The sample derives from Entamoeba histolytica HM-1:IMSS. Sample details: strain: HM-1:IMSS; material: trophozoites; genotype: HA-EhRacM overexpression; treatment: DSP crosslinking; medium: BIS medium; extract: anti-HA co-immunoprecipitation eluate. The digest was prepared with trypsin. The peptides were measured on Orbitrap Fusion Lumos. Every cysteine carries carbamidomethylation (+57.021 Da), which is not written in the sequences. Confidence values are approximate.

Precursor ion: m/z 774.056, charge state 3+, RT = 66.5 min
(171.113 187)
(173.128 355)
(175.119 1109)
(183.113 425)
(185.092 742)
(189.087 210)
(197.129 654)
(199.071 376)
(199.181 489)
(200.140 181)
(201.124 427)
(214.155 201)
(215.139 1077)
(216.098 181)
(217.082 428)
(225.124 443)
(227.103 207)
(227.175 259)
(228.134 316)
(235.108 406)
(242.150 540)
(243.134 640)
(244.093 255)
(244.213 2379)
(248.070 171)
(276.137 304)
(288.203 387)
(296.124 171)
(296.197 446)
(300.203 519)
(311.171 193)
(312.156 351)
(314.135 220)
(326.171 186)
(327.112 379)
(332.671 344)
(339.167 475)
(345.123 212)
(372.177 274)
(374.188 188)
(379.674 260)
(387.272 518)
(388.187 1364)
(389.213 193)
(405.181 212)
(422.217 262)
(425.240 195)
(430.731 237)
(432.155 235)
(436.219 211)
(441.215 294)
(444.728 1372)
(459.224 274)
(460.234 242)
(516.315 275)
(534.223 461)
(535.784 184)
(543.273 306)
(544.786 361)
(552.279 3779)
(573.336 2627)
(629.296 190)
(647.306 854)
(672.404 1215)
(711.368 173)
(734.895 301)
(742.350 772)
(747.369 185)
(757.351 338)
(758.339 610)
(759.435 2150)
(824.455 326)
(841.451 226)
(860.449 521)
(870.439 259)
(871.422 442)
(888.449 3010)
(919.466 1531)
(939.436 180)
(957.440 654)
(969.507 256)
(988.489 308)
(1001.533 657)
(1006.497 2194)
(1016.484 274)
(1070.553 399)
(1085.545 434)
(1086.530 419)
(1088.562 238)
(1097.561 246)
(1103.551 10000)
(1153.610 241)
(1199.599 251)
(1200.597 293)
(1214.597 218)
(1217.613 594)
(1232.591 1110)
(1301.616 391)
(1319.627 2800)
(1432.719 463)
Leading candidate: M(ox)KEELQLLSEPSCSVGEVIR
ID confidence: 99%
Mods: oxidation on M1
Cleavages seen: 18 of 19
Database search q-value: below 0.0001
Observed mass: 2319.146 Da
Labelled peaks: 173.128 int. LS-CO, 175.119 y1, 183.113 int. LS-H2O, 185.092 int. PS, 189.087 int. SE-CO, 199.071 int. SE-H2O, 199.181 int. LL-CO, 201.124 int. LS, 214.155 int. LQ-CO, 215.139 int. EL-CO, 217.082 int. SE, 225.124 int. EL-H2O, 227.103 int. EP, 227.175 int. LL, 242.150 int. LQ, 243.134 int. EL, 248.070 int. SC, 276.137 b2, 288.203 y2, 296.124 int. SEP-H2O, 314.135 int. SEP, 327.112 int. PSC-H2O, 345.123 int. PSC, 372.177 int. EEL, 379.674 b6-NH3 2+, 387.272 y3, 388.187 b6 2+, 405.181 b3, 432.155 int. PSCS, 436.219 b7-NH3 2+, 444.728 b7 2+, 460.234 y8 2+, 516.315 y4, 534.223 b4, 535.784 b9-H2O 2+, 543.273 y10-H2O 2+, 544.786 b9 2+, 552.279 y10 2+, 573.336 y5, 629.296 b5-H2O, 647.306 b5, 672.404 y6, 711.368 b6-CH4SO, 757.351 b6-H2O, 758.339 b6-NH3, 759.435 y7, 824.455 b7-CH4SO, 860.449 a7, 870.439 b7-H2O, 871.422 b7-NH3, 888.449 b7, 919.466 y8, 988.489 y9-H2O, 1001.533 b8, 1006.497 y9, 1070.553 b9-H2O, 1085.545 y10-H2O, 1086.530 y10-NH3, 1088.562 b9, 1103.551 y10, 1153.610 b10-CH4SO, 1199.599 b10-H2O, 1200.597 b10-H2O 13C, 1217.613 b10, 1232.591 y11, 1301.616 y12-H2O, 1319.627 y12, 1432.719 y13